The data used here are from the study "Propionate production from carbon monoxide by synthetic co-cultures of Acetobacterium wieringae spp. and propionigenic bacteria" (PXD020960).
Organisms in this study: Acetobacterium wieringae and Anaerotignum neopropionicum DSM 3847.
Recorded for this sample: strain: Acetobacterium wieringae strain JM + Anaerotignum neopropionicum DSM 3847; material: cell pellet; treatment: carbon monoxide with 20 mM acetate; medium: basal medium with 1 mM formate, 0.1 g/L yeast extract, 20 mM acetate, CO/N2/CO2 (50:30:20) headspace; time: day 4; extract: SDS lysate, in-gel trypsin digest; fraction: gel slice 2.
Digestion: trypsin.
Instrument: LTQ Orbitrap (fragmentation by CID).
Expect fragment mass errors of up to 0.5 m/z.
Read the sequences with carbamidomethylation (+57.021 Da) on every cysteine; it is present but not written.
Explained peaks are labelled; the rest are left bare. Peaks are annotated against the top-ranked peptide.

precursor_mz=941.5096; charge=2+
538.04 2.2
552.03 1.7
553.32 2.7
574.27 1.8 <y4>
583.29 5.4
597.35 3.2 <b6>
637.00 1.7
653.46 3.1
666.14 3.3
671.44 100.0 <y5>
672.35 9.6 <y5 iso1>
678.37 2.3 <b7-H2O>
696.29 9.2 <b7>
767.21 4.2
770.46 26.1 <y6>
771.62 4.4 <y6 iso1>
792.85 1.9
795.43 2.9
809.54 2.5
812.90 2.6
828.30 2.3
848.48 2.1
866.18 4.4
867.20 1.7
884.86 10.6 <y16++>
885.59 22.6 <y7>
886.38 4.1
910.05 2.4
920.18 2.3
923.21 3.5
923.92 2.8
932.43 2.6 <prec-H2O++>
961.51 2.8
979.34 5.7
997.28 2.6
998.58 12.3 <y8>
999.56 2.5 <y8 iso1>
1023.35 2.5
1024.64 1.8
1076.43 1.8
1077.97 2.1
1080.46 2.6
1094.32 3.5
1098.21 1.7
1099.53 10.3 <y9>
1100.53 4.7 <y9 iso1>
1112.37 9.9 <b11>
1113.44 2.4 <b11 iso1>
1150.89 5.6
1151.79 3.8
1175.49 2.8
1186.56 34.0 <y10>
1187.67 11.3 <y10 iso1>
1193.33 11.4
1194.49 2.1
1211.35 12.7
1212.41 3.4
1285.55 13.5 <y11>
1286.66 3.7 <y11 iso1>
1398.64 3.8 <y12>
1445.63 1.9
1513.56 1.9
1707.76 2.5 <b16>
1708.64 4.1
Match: ILAADLVSTIDVPHFDR (0.99)
PTMs: none; Chemical formula: C85H136N22O26; Error: +2.7 ppm; Bond coverage: 11 of 16; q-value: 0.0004; Observed mass: 1881.005 Da; Residues the ladder does not order: L2-D5, H14-D16